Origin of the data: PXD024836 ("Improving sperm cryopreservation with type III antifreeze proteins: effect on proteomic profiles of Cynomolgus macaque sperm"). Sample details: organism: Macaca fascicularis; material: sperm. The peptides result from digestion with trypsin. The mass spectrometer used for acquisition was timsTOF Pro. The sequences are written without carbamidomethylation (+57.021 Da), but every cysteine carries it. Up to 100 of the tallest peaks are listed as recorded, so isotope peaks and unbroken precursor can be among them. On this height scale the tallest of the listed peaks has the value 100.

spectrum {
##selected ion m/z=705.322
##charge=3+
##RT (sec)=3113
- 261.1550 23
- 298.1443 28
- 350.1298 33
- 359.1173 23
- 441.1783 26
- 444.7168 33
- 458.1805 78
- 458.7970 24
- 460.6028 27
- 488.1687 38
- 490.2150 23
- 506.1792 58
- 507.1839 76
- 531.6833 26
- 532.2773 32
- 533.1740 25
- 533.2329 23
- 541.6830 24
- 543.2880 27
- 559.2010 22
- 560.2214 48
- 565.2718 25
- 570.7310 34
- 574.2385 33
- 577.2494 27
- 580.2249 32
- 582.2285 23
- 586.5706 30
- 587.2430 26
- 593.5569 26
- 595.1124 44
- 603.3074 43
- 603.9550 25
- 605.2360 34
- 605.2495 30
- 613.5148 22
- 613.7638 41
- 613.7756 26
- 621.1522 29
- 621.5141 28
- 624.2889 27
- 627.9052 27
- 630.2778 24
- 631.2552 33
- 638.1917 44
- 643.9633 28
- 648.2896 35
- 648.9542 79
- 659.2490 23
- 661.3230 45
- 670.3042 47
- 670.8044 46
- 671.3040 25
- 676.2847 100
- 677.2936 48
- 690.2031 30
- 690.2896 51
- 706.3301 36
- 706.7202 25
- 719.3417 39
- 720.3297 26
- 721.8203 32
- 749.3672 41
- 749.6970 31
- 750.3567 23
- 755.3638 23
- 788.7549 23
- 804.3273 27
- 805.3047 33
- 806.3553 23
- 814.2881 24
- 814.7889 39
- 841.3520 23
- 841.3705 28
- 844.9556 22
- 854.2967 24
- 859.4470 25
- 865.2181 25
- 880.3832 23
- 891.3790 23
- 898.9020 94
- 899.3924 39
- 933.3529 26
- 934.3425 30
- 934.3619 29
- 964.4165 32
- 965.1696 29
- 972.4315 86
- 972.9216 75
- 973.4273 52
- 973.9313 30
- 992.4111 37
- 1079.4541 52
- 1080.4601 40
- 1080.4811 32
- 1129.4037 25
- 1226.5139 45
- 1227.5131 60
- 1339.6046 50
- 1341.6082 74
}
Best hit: VAFDGDAVLFSDESEHFTK
Reliability: 99%
PTMs: none
Formula: C95H136N22O33
Calculated monoisotopic mass: 2112.9640 Da
Backbone bonds with an ion: 12 of 18
Observed mass: 2112.944 Da
Assigned peaks: y4 (532.28), y5 (661.32), y8 (992.41), y9 (1079.45), y10 (1226.51), y10^2 (613.78), y11 (1339.60), y11^2 (670.30), y13^2 (755.36), y15^2 (841.37), y16^2 (898.90), y17^2 (972.43), b5 (490.22), b6 (605.25), b7 (676.28), b6-H2O (587.24), a7 (648.29), y11^2 M+1 (670.80), y11^2 M+2 (671.30), b7 M+1 (677.29), y9 M+1 (1080.46), y10 M+1 (1227.51)